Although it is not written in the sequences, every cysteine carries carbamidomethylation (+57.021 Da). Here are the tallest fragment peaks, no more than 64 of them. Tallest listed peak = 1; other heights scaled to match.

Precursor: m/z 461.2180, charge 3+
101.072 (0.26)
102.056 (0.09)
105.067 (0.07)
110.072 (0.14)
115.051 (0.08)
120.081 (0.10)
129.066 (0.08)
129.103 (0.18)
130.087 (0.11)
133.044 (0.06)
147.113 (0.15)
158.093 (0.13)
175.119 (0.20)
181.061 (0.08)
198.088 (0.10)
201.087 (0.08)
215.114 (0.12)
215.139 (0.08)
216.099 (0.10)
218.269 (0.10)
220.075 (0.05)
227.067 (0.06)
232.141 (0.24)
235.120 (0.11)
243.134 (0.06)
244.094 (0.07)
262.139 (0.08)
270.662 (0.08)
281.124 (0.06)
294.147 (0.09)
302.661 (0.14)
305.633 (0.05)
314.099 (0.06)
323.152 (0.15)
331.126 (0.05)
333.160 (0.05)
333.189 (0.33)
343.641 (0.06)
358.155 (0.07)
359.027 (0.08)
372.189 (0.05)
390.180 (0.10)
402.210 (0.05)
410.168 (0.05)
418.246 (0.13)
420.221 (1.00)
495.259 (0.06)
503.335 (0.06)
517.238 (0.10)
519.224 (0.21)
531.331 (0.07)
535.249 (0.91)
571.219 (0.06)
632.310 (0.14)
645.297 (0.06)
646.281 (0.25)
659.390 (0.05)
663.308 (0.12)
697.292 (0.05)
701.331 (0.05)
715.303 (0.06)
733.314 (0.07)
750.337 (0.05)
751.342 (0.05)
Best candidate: M[Oxidation]K[GG]ELSQDSTGR
ID confidence: 99%
Formula: C53H92N18O23S; Precursor error: +1.3 ppm; Bond coverage: 9 of 10; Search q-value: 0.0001; Organism: Homo sapiens; Stretches of unproven order: M1-K2
Marked peaks:
ion	m/z
y1+	175.119
y2+	232.141
y3+	333.189
y4+	420.221
y5+	535.249
y6+	663.308
y7+	750.337
b2+	390.180
b3+	519.224
b4+	632.310
y1-NH3+	158.093
y2-NH3+	215.114
y4-H2O+	402.210
y5-H2O+	517.238
y6-H2O+	645.297
y6-NH3+	646.281
y6-H2O++	323.152
y7-NH3+	733.314
b5-H2O+	701.331
int. SQ-H2O	198.088
int. EL-CO	215.139
int. SQ	216.099
int. EL	243.134
int. QD	244.094
int. SQD	331.126
int. K[GG]E	372.189
immonium Q	101.072
immonium E	102.056

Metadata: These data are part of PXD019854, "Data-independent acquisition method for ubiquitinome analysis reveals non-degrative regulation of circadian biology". Origin (species): Homo sapiens. Experimental condition: strain: U2OS; material: cells; treatment: MG132 (proteasome inhibitor); dose: 10 µM; time: 4 h; medium: DMEM with 10% fetal bovine serum; extract: diGly (K-ε-GG) antibody enrichment; fraction: pool P2. The protease here was trypsin. These are HCD spectra acquired on Q Exactive.